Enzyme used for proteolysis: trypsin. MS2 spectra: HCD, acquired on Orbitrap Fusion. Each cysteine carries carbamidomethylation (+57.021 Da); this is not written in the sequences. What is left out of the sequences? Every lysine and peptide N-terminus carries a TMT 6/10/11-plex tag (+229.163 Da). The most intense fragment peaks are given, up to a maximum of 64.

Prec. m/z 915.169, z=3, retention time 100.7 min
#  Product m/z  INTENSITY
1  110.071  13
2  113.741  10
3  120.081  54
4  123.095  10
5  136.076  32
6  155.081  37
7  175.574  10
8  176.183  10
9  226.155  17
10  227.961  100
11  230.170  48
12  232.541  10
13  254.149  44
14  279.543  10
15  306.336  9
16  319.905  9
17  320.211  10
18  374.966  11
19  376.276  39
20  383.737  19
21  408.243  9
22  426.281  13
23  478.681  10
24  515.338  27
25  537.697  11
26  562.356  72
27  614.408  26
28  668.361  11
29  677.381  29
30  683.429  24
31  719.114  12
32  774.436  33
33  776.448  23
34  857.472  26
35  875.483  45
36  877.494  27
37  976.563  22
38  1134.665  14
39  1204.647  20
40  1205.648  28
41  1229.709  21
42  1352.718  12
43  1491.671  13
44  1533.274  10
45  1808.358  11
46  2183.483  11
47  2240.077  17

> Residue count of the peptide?
Residue count: 20.

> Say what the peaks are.
m/z 376.276: y1
m/z 562.356: y2
m/z 677.381: y3
m/z 776.448: y4
m/z 877.494: y5
m/z 976.563: y6
m/z 1229.709: y9
m/z 515.338: b3
m/z 614.408: b4
m/z 774.436: b5
m/z 875.483: b6
m/z 1204.647: b9
m/z 857.472: b6-H2O
m/z 155.081: PG internal
m/z 254.149: PGV internal
m/z 120.081: imm(F)
m/z 136.076: imm(Y)
m/z 230.170: whole tag
m/z 1205.648: b9 iso1

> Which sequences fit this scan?
ATLVCTITDFYPGVVTVDWK
Probability: 90%
Other contenders: none found

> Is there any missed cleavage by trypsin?
None.

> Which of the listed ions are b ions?
b3, b4, b5, b6 and b9.

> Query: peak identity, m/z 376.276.
m/z 376.276 represents y1, namely the last residue (K), charge 1+.